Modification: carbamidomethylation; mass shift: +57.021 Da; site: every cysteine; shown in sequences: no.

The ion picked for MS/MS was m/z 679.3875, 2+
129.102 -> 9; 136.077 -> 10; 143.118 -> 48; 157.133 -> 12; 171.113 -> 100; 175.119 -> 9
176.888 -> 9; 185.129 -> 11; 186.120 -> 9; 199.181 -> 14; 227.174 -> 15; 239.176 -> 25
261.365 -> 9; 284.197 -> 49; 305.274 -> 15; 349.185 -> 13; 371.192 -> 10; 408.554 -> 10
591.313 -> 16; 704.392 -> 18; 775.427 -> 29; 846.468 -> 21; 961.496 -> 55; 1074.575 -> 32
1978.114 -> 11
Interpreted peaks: {"143.118": "a2", "157.133": "internal AI-28", "171.113": "b2", "175.119": "y1", "185.129": "internal AI", "199.181": "internal IL-28", "227.174": "internal IL", "284.197": "b3", "349.185": "y3", "371.192": "internal LDAA", "591.313": "y5", "704.392": "y6", "775.427": "y7", "846.468": "y8", "961.496": "y9", "1074.575": "y10"}
Rank 1: VAILDAALELSSR - confident
Modifications: none
Formula: C59H104N16O20
Calculated monoisotopic mass: 1356.7613 Da
Precursor error: -0.6 ppm
Cleavages seen: 9 of 12
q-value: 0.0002
Residues the ladder does not order: V1-A2, E9-L10

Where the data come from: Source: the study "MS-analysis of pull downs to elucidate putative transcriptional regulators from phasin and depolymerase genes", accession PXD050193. Derived from Cupriavidus necator H16. Conditions of this sample: strain: Re2058/pCB113 (derived from H16); material: promoter pull-down eluate from crude protein extract; medium: mineral salts medium with canola oil and urea; treatment: promoter DNA pull-down. The protein sample was treated with trypsin for digestion. Instrument of acquisition: Q Exactive HF. Peaks come from MaxQuant's processed lists, in which most multiply charged fragments are given as 1+.